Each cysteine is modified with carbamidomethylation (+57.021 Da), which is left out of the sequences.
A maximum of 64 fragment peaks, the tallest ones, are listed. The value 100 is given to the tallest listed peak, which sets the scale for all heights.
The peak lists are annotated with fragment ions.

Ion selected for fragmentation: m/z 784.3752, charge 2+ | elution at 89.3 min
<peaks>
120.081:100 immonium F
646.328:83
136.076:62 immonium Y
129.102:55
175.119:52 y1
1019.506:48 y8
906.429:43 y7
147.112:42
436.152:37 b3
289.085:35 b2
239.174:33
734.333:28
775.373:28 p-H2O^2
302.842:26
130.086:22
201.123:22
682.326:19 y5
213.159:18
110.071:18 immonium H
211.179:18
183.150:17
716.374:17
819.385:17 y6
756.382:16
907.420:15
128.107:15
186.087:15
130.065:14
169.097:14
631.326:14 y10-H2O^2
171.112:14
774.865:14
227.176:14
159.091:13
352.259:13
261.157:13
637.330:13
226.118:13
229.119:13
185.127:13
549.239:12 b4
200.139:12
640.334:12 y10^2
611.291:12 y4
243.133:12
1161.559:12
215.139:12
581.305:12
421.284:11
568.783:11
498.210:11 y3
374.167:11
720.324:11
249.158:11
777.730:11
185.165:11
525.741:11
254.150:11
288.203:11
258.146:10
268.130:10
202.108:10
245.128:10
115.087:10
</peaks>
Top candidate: [Delta:H(2)C(2)]-M[Oxidation]DFILSHALYCR (confidence 0.85)
PTMs: an acetaldehyde adduct on the N-terminus and oxidation on M1
Precursor error: +2.3 ppm
Intensity explained: 39%
Protein: UDP-glucose:glycoprotein glucosyltransferase 1 (Uggt1, Q6P5E4)
Taxon: Mus musculus
Neutral mass: 1566.736 Da
Order taken from the database: M1-D2, Y10-C11

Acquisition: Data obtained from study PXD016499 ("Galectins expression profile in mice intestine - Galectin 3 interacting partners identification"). Sample origin: Mus musculus. Sample conditions: strain: C57BL/6; material: jejunum enterocytes. The digestion used trypsin. Tandem mass spectra were obtained by HCD.